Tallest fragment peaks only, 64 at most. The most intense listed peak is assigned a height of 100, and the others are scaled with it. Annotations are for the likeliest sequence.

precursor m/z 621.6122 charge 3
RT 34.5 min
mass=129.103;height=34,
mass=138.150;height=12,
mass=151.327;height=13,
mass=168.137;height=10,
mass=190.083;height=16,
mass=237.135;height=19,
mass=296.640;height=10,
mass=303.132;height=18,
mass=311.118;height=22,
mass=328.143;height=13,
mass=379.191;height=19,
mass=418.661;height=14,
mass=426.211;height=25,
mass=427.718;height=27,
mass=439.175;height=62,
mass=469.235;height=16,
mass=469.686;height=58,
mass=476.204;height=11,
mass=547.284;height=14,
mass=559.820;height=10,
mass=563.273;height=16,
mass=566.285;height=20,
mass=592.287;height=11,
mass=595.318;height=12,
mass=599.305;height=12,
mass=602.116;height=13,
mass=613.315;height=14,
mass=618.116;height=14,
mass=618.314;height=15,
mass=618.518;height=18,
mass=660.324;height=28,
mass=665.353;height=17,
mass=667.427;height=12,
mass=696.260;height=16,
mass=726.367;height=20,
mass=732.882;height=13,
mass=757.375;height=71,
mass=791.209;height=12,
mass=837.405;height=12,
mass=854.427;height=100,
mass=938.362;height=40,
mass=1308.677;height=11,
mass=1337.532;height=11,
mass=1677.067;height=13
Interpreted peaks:
190.083	y2 +NG
426.211	y4 +HV
563.273	y5 +H
660.324	y6 +P
757.375	y7 +P
379.191	y7++
854.427	y8 +P
427.718	y8++
311.118	b2 +[+42.0106]-MH
439.175	b3 +Q
696.260	b5 +PC[+57.0215]
938.362	b8 +ANG
469.686	b8++
837.405	y8-NH3
237.135	internal HV
469.235	internal PPHH
566.285	internal PPPHH
665.353	internal PPPHHV
Leading candidate: [+42.0106]-MHQPC[+57.0215]ANGAPPPHHVNG
Match probability: 99%
Other candidates: none
Calculated monoisotopic mass: 1861.8101 Da
Matched intensity: 62%
Bond coverage: 10 of 16
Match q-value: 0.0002
Precursor neutral mass: 1861.815 Da
Residues the ladder does not order: M1-H2, P4-C5, A6-G8, H14-V15, N16-G17

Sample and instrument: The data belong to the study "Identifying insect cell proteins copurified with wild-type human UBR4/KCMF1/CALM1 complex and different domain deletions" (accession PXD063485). The sample was sourced from Trichoplusia ni. Experimental condition: strain: High Five cells; material: purified recombinant human UBR4/KCMF1/CALM1 complex with copurified insect proteins; extract: HisTrap affinity and size-exclusion purification. Digestion enzyme: Asp-N. How were the spectra acquired? On Orbitrap Exploris 480, using HCD.